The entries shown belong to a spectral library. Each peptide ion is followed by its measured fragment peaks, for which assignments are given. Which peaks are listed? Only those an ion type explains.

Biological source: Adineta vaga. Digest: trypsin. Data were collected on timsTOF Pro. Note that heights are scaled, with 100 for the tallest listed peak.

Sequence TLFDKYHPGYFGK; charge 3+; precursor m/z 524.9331
BEGIN PEAKS
318.1463 <7.2> [PGY internal]
351.2016 <13.4> [y3]
514.2674 <8.9> [y4]
522.2400 <5.0> [PGYFG internal]
544.2513 <5.5> [DKYH internal]
548.7897 <6.4> [y9 2+]
554.2654 <9.7> [y5-NH3]
571.2839 <12.4> [y5]
668.3409 <78.8> [y6]
805.4068 <9.2> [y7]
905.4590 <4.0> [b7]
968.4650 <14.9> [y8]
1096.5619 <5.2> [y9]
1358.6521 <100.0> [y11]
1572.7863 <36.5> [precursor]
END PEAKS
Confidence in the match: confident

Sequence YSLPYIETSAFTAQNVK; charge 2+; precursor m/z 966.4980
BEGIN PEAKS
346.1773 <29.2> [b3-H2O]
374.2068 <28.1> [LPY internal]
461.2418 <13.3> [b4]
488.2827 <15.8> [y4]
503.2527 <37.4> [PYIE internal]
559.3207 <37.6> [y5]
596.3087 <21.5> [a5]
606.2952 <20.4> [b5-H2O]
624.3035 <37.4> [b5]
660.3706 <38.6> [y6]
719.3795 <30.7> [b6-H2O]
737.3940 <26.7> [b6]
807.4368 <47.1> [y7]
848.4237 <26.0> [b7-H2O]
866.4260 <14.4> [b7]
878.4747 <41.9> [y8]
949.4698 <21.1> [b8-H2O]
1066.5514 <94.6> [y10]
1195.5963 <92.1> [y11]
1308.6947 <15.9> [y12]
1471.7426 <17.2> [y13]
1550.7750 <45.8> [y14-H2O]
1568.7927 <15.1> [y14]
1681.8856 <100.0> [y15]
END PEAKS
Confidence in the match: confident

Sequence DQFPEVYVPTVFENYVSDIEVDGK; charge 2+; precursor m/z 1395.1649
BEGIN PEAKS
326.1713 <1.3> [PEV internal]
418.2293 <1.4> [y4]
489.2356 <1.6> [PEVY internal]
547.2734 <3.5> [y5]
588.3020 <2.6> [PEVYV internal]
617.2623 <1.6> [b5]
660.3602 <1.3> [y6]
688.3349 <2.4> [a6]
716.3254 <9.1> [b6]
775.3866 <2.4> [y7]
862.4153 <5.9> [y8]
879.3896 <12.1> [b7]
950.4623 <4.1> [a8]
978.4576 <23.9> [b8]
1514.6984 <2.8> [y13]
2399.1621 <13.9> [y21]
2546.2361 <8.6> [y22]
2789.3232 <100.0> [precursor]
END PEAKS
Confidence in the match: confident